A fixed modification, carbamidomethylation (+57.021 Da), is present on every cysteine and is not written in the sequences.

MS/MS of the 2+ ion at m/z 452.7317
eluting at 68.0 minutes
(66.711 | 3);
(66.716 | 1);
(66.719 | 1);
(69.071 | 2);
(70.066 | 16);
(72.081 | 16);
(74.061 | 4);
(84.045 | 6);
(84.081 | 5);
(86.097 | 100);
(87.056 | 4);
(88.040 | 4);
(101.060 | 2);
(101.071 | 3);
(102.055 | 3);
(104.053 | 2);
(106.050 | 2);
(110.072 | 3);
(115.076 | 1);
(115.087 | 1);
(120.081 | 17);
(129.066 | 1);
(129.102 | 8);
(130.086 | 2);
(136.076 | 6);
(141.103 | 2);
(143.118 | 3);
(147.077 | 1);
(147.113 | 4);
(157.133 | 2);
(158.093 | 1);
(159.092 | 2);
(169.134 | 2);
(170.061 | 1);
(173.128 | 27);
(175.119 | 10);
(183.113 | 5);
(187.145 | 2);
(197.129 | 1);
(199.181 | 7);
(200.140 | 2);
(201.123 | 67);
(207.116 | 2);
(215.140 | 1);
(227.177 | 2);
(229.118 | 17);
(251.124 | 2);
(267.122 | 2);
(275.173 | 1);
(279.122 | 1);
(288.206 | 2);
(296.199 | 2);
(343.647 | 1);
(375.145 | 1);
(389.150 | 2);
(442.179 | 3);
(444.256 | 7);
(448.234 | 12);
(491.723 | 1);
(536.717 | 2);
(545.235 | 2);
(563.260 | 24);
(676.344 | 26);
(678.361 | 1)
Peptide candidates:
1) DLIDCLR	0.98
Molecular formula: C37H65N11O13S
Matched intensity: 58%
Bond coverage: 5 of 6
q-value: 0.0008
Protein: UBA-like domain-containing protein (GL50803_0012885, A8BU21)
Position in protein: 347-353
Matched peaks:
(66.711 | 3) = ?;
(66.716 | 1) = ?;
(66.719 | 1) = ?;
(69.071 | 2) = ?;
(70.066 | 16) = ?;
(72.081 | 16) = ?;
(74.061 | 4) = ?;
(84.045 | 6) = ?;
(84.081 | 5) = ?;
(86.097 | 100) = immonium L/I;
(87.056 | 4) = ?;
(88.040 | 4) = a1;
(101.060 | 2) = ?;
(101.071 | 3) = ?;
(102.055 | 3) = ?;
(104.053 | 2) = ?;
(106.050 | 2) = ?;
(110.072 | 3) = ?;
(115.076 | 1) = ?;
(115.087 | 1) = ?;
(120.081 | 17) = ?;
(129.066 | 1) = ?;
(129.102 | 8) = ?;
(130.086 | 2) = ?;
(136.076 | 6) = ?;
(141.103 | 2) = ?;
(143.118 | 3) = ?;
(147.077 | 1) = ?;
(147.113 | 4) = ?;
(157.133 | 2) = ?;
(158.093 | 1) = y1-NH3;
(159.092 | 2) = ?;
(169.134 | 2) = ?;
(170.061 | 1) = ?;
(173.128 | 27) = ?;
(175.119 | 10) = y1;
(183.113 | 5) = ?;
(187.145 | 2) = ?;
(197.129 | 1) = ?;
(199.181 | 7) = int. LI-CO;
(200.140 | 2) = ?;
(201.123 | 67) = a2;
(207.116 | 2) = ?;
(215.140 | 1) = ?;
(227.177 | 2) = int. LI;
(229.118 | 17) = b2;
(251.124 | 2) = ?;
(267.122 | 2) = ?;
(275.173 | 1) = ?;
(279.122 | 1) = ?;
(288.206 | 2) = y2;
(296.199 | 2) = ?;
(343.647 | 1) = ?;
(375.145 | 1) = ?;
(389.150 | 2) = int. IDC;
(442.179 | 3) = ?;
(444.256 | 7) = ?;
(448.234 | 12) = y3;
(491.723 | 1) = ?;
(536.717 | 2) = ?;
(545.235 | 2) = ?;
(563.260 | 24) = y4;
(676.344 | 26) = y5;
(678.361 | 1) = ?

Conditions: Source organism: Giardia lamblia ATCC 50803. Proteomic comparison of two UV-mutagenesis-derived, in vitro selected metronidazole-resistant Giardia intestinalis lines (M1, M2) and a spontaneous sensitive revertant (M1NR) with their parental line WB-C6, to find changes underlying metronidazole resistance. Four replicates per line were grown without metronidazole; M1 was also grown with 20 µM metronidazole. Sample conditions: material: trophozoite cells; medium: TYI-S-33; strain: WB-C6; genotype: parental, metronidazole sensitive. Digestion was done with trypsin. Mass spectrometer: Q Exactive Plus. Fragmentation method: HCD.